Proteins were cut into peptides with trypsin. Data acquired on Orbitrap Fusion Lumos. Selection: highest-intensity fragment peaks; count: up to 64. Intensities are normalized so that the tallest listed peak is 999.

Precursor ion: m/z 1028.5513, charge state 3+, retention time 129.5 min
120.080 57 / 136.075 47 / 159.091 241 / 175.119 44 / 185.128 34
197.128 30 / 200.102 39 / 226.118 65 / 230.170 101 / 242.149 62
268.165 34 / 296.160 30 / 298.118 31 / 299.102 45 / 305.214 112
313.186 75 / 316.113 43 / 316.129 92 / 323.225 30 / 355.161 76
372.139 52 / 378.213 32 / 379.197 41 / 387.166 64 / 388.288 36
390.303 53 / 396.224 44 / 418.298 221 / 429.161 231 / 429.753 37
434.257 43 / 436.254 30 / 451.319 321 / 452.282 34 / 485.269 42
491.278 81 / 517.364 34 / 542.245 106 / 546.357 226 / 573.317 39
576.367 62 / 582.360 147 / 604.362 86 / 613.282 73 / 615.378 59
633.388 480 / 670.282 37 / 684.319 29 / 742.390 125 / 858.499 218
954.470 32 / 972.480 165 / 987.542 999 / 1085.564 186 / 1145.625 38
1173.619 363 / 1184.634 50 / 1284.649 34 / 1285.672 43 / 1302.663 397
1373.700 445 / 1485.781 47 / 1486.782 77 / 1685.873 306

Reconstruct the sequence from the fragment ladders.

Neutral precursor mass: 3082.632 Da, from m/z 1028.5513 at charge 3+.

Start at 19.018 (water plus a proton) and follow the y series from the C-terminus:
y1 451.319: +432.301 = K(+304.21)
y2 582.360: +131.041 = M
y3 742.390: +160.030 = C(+57.02)
y5 972.480: +230.090 = perhaps E + T, or M + V (order unknown)
y6 1085.564: +113.084 = L/I
y7 1184.634: +99.070 = V
y8 1285.672: +101.038 = T
Remainder from the last y ion to MH+: 1797.97 = a gap (residues unknown)

b ions in order from the N-terminus, measured from a proton (1.007):
b1 418.298: +417.291 = L/I with the terminal +304.21
b2 546.357: +128.059 = Q
b3 633.388: +87.031 = S
b5 858.499: +225.111 = perhaps P + Q (order unknown)
b6 987.542: +129.043 = E
b7 1173.619: +186.077 = W
b8 1302.663: +129.044 = E
b9 1373.700: +71.037 = A
b10 1486.782: +113.082 = L/I
b12 1685.873: +199.091 = perhaps A + Q (order unknown)

Joining the ladders at b 1685.873 and y 1285.672: 113.10 = L/I

Result: [+304.2071]-LQS[225.111 Da]EWEAL[199.091 Da]LTVL[230.090 Da]C[+57.0215]MK[+304.2071], incomplete where a mass is shown. L is written for L/I.

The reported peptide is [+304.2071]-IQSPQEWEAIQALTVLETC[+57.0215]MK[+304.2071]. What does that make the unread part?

225.111: PQ, 225.111 by calculation
199.091: QA, 199.096 by calculation
230.090: ET, 230.090 by calculation
Its calculated mass is 3082.633 Da, and the precursor gives 3082.632.

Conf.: very high
Peak identities:
- imm(W), 159.091
- internal-AI, 185.128
- internal-QA, 200.102
- internal-PQ, 226.118
- internal-IQ, 242.149
- internal-EW-H2O, 298.118
- tag ion, 305.214
- internal-AIQ, 313.186
- internal-EW, 316.129
- internal-PQE, 355.161
- internal-WEA, 387.166
- a1, 390.303
- b1, 418.298
- y1, 451.319
- b2, 546.357
- y2, 582.360
- b3-H2O, 615.378
- b3, 633.388
- internal-PQEWE, 670.282
- y3, 742.390
- b5, 858.499
- y5-H2O, 954.470
- y5, 972.480
- b6, 987.542
- y6, 1085.564
- a7, 1145.625
- b7, 1173.619
- y7, 1184.634
- b8-H2O, 1284.649
- y8, 1285.672
- b8, 1302.663
- b9, 1373.700
- b10, 1486.782
- b12, 1685.873